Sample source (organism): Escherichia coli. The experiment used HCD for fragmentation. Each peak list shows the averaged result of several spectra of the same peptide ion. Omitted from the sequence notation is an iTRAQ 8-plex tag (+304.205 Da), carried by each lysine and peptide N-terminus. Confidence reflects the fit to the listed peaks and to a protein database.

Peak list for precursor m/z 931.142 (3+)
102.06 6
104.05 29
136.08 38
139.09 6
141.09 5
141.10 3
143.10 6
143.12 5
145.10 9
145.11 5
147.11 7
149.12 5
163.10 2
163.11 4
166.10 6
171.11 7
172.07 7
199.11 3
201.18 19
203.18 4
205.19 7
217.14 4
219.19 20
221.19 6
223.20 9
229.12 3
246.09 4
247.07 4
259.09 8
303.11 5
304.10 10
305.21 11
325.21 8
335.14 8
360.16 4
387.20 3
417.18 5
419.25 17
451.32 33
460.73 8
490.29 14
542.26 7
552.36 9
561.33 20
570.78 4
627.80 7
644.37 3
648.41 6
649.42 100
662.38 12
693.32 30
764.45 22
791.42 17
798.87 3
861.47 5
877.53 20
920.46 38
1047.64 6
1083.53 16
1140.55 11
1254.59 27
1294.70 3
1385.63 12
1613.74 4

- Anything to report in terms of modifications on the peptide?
  No, none to report.

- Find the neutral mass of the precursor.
  2790.404 Da, the result of (m/z minus 1.00728) times 3.

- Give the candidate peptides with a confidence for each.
  NAATEEYGNMIDMGILDPTK
Posterior probability: 99%
Competing matches: none close

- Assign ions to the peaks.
  102.06 -> imm E, 104.05 -> imm M, 136.08 -> imm Y, 143.12 -> int. GI-CO, 171.11 -> int. GI, 172.07 -> int. GN, 199.11 -> int. PT, 229.12 -> int. ID, 246.09 -> int. NM, 247.07 -> int. DM, 259.09 -> int. EE, 303.11 -> int. GNM, 304.10 -> int. DMG, 305.21 -> whole tag, 325.21 -> y3++, 335.14 -> int. YGN, 360.16 -> int. MID, 417.18 -> int. IDMG, 419.25 -> b1, 451.32 -> y1, 490.29 -> b2, 552.36 -> y2, 561.33 -> b3, 644.37 -> b4-H2O, 649.42 -> y3, 662.38 -> b4, 764.45 -> y4, 791.42 -> b5, 877.53 -> y5, 920.46 -> b6, 1047.64 -> y7, 1083.53 -> b7, 1140.55 -> b8, 1254.59 -> b9, 1385.63 -> b10, 1613.74 -> b12

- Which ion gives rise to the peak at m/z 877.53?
  The annotation at m/z 877.53 is y5, which stands for the last 5 residues (LDPTK), charge 1+.